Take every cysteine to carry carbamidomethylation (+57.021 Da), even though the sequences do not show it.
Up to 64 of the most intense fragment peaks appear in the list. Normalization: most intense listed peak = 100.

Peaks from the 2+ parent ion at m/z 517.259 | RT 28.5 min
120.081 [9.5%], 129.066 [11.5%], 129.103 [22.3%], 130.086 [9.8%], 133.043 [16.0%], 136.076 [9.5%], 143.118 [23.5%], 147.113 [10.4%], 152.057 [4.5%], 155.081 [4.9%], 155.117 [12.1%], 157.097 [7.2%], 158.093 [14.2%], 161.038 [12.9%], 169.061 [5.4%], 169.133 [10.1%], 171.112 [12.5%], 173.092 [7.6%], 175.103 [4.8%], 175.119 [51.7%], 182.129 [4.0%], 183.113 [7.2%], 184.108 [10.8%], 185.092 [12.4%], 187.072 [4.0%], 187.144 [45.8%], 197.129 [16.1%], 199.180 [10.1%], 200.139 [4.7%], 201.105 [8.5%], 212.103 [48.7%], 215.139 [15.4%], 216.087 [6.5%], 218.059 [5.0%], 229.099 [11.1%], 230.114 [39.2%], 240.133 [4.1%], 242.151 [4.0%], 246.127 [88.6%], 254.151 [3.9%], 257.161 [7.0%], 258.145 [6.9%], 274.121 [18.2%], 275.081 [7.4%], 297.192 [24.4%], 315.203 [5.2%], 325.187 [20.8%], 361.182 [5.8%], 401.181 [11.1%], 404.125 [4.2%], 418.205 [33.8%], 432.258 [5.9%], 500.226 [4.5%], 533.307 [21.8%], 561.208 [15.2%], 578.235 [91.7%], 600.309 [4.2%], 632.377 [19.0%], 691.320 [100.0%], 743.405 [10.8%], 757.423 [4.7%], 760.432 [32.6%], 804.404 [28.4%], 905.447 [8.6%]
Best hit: GATLLCGGER
Probability: 0.99
Modifications: only the fixed ones; Molecular formula: C41H72N14O15S; Calculated mass: 1032.5022 Da; Intensity explained: 65%; Bond coverage: 7 of 9; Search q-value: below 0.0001; Source protein: Succinate-semialdehyde dehydrogenase (gabD, B4F284); Stretches of unproven order: G1-A2, G8-E9
Peaks accounted for: 129.07 is b2, 133.04 is imm. C(cam), 155.08 is internal AT-H2O, 158.09 is y1-NH3, 169.06 is internal GE-H2O, 173.09 is internal AT, 175.12 is y1, 187.07 is internal GE, 187.14 is internal TL-CO, 197.13 is internal TL-H2O, 212.10 is b3-H2O, 215.14 is internal TL, 218.06 is internal CG, 230.11 is b3, 246.13 is internal LC-CO, 274.12 is internal LC, 275.08 is internal CGG, 325.19 is b4-H2O, 361.18 is y3, 401.18 is y4-NH3, 404.13 is internal CGGE, 418.21 is y4, 561.21 is y5-NH3, 578.24 is y5, 691.32 is y6, 804.40 is y7, 905.45 is y8

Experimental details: The study covers Candida albicans and Proteus mirabilis HI4320. The study asks why coinfection of enterocytes with Candida albicans and Proteus mirabilis causes more host cell damage than either microbe alone. For proteomics, P. mirabilis was grown in plain cell culture medium (KBM) or in Candida-conditioned KBM (CCM) for 5 h. Bacterial pellets (proteome) and supernatants (secretome) were analysed to compare hemolysin HpmA abundance. Conditions of this sample: strain: HI4320; medium: KBM cell culture medium; treatment: none (unconditioned medium); time: 5 h. The protease here was trypsin. These spectra were measured on Q Exactive HF.